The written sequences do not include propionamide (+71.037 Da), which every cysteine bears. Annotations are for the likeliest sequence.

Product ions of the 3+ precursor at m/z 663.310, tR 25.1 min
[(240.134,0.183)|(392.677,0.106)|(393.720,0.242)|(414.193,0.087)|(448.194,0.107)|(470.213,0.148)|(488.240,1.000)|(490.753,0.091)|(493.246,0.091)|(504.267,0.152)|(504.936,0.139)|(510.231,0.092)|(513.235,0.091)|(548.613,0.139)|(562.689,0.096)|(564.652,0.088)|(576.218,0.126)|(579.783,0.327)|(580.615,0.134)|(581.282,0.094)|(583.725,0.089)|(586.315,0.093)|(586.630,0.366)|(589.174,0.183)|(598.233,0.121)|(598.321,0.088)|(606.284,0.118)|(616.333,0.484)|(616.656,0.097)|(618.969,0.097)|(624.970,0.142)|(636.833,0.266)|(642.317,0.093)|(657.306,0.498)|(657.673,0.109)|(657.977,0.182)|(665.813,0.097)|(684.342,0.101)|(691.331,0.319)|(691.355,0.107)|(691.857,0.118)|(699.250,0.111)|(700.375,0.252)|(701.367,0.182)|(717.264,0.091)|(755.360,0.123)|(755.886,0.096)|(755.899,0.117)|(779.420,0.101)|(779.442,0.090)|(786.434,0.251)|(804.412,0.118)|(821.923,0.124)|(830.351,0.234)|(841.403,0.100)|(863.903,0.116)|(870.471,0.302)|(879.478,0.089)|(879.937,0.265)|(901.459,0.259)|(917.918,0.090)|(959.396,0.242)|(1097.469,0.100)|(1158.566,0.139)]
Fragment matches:
488.240	y4
657.306	prec-18(3+)
616.333	y5
579.783	y10(2+)
901.459	y8
700.375	y12(2+)
786.434	y7
393.720	y7(2+)
959.396	b8
830.351	b7
589.174	b5
1158.566	y10
821.923	y14(2+)
691.857	y12-17(2+)
863.903	b15(2+)
699.250	b6-18
755.886	y13-17(2+)
717.264	b6
598.321	y5-18
Match: N(+0.98)DDDQKIEQDGIKPEDK
Probability correct: 90%
PTMs: deamidation on N1; Chemical formula: C81H130N22O36; Theoretical neutral mass: 1986.9018 Da; Intensity explained: 45%; Protein match: Neuromodulin (GAP43, P17677); Position in protein: 14-30; Protein's organism: Homo sapiens

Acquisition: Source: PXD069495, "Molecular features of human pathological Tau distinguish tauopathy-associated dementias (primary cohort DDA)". organism=Homo sapiens. Conditions of this sample: material: cerebral cortex; clinical group: chronic traumatic encephalopathy; extract: sarkosyl-insoluble fraction. Digestion enzyme: trypsin. Acquisition was done on timsTOF Pro.